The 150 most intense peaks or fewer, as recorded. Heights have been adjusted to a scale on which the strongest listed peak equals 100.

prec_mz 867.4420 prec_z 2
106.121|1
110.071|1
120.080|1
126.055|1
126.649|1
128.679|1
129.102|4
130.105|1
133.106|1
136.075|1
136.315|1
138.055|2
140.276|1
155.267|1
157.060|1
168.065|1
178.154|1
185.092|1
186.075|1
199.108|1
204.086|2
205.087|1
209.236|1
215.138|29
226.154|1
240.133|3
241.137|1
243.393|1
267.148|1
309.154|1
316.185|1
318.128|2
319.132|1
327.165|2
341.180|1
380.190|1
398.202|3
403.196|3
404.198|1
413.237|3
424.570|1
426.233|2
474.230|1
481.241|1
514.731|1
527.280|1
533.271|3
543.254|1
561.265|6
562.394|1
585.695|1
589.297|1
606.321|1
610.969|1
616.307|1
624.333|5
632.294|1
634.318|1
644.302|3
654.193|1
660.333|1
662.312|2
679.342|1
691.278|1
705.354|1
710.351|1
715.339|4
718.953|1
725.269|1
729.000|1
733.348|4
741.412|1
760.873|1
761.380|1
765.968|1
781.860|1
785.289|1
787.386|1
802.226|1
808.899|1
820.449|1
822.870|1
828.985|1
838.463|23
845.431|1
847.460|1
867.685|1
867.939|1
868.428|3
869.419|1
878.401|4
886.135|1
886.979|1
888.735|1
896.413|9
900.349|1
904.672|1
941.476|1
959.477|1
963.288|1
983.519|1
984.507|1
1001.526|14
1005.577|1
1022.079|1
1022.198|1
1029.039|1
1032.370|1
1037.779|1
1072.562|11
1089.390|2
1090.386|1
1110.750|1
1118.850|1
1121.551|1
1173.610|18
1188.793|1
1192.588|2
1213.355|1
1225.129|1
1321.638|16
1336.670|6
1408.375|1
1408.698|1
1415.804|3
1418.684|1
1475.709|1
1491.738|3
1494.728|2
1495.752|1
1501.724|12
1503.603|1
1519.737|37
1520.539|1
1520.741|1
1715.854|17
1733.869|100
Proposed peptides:
1) (pyro)-QKSAYTAYPKAEPTPV (99%)
Modifications: cyclisation to pyroglutamate on the N-terminus | Monoisotopic mass: 1732.8672 Da | Mass error: +1.3 ppm | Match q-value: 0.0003 | Source protein: Hepatocyte growth factor-regulated tyrosine kinase substrate (HGS, Q0V8S0) | Protein positions: 282-297 | Order not shown by the fragments: Q1-K2
What each peak is: immonium Y = 136.075, internal PT = 199.108, y2 = 215.138, internal PK = 226.154, b2 = 240.133, b2+i = 241.137, b3-H2O = 309.154, y3 = 316.185, b3 = 327.165, b4-H2O = 380.190, b4 = 398.202, y4 = 413.237, internal PKAE = 426.233, a5 = 533.271, b5-H2O = 543.254, b5 = 561.265, internal PKAEPT = 624.333, a6 = 634.318, b6-H2O = 644.302, b6 = 662.312, a7 = 705.354, b7-H2O = 715.339, b7 = 733.348, y7 = 741.412, b15²⁺ = 808.899, y8-H2O = 820.449, y8 = 838.463, b8-H2O = 878.401, b8 = 896.413, y9-H2O = 983.519, y9-NH3 = 984.507, y9 = 1001.526, y10 = 1072.562, b10 = 1121.551, y11 = 1173.610, b11 = 1192.588, b12 = 1321.638, y12 = 1336.670, b13 = 1418.684, a14 = 1491.738, y14 = 1494.728, b14-H2O = 1501.724, b14 = 1519.737, b14+i = 1520.741, parent = 1733.869

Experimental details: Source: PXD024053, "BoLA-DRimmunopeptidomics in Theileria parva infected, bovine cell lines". This one is from Bos taurus. No protease was used to prepare these peptides.